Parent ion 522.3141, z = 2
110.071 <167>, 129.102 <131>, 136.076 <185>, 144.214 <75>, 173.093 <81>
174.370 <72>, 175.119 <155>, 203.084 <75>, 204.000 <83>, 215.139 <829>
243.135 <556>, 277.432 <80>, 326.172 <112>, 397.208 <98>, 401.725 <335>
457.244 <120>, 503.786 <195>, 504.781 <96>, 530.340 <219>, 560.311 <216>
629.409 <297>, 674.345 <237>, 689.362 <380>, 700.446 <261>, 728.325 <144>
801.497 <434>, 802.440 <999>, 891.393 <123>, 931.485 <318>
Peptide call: ELTAVVQKR
Conf.: secure
Modified residues: none; Formula: C45H82N14O14; Explained intensity: 43%; Bond coverage: 5 of 8; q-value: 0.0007; Protein: Small ribosomal subunit protein uS3 (Rps3, P62908); Species: Mus musculus; Observed mass: 1042.614 Da; Residues the ladder does not order: E1-L2, V6-K8
Peaks accounted for:
110.071 <167> [n/a], 129.102 <131> [n/a], 136.076 <185> [n/a], 144.214 <75> [n/a], 173.093 <81> [TA internal]
174.370 <72> [n/a], 175.119 <155> [y1], 203.084 <75> [n/a], 204.000 <83> [n/a], 215.139 <829> [a2]
243.135 <556> [b2], 277.432 <80> [n/a], 326.172 <112> [b3-H2O], 397.208 <98> [b4-H2O], 401.725 <335> [n/a]
457.244 <120> [n/a], 503.786 <195> [n/a], 504.781 <96> [n/a], 530.340 <219> [y4], 560.311 <216> [n/a]
629.409 <297> [y5], 674.345 <237> [n/a], 689.362 <380> [n/a], 700.446 <261> [y6], 728.325 <144> [n/a]
801.497 <434> [y7], 802.440 <999> [n/a], 891.393 <123> [n/a], 931.485 <318> [n/a]

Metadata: In terms of species, the sample is from Mus musculus. Cleavage enzyme: trypsin. Peptides were fragmented with HCD and the spectra were recorded on Orbitrap Exploris 480.